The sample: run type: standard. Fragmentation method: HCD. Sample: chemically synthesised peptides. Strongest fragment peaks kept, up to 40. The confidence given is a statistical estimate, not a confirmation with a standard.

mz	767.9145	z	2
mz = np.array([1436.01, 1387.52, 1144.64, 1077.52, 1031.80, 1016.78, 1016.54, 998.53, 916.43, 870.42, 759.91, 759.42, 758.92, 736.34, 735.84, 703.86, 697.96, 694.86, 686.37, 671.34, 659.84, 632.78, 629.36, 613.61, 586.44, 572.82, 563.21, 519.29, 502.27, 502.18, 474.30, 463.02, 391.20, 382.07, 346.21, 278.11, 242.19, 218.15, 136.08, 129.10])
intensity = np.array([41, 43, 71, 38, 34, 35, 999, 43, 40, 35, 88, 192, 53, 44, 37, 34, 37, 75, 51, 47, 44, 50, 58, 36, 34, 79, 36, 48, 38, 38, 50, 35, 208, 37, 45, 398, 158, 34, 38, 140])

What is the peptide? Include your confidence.
YNLKPQTSEKQAK [very high]

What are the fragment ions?
- y1-18, 129.10
- immonium Y, 136.08
- y2, 218.15
- int. LK, 242.19
- b2, 278.11
- y3, 346.21
- b3, 391.20
- y4, 474.30
- b4-17, 502.27
- b4, 519.29
- y10^2+, 572.82
- y11^2+, 629.36
- int. PQTSEK, 671.34
- y12^2+, 686.37
- b12^2+, 694.86
- prec-18^2+, 758.92
- y9-18, 998.53
- y9, 1016.54
- y10, 1144.64

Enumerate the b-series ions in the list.
b2, b3, b4 and b12.

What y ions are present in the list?
y2, y3, y4, y9, y10, y11 and y12.

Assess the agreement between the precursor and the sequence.
The theoretical value, m/z 767.9148, yields a relative error of -0.4 ppm.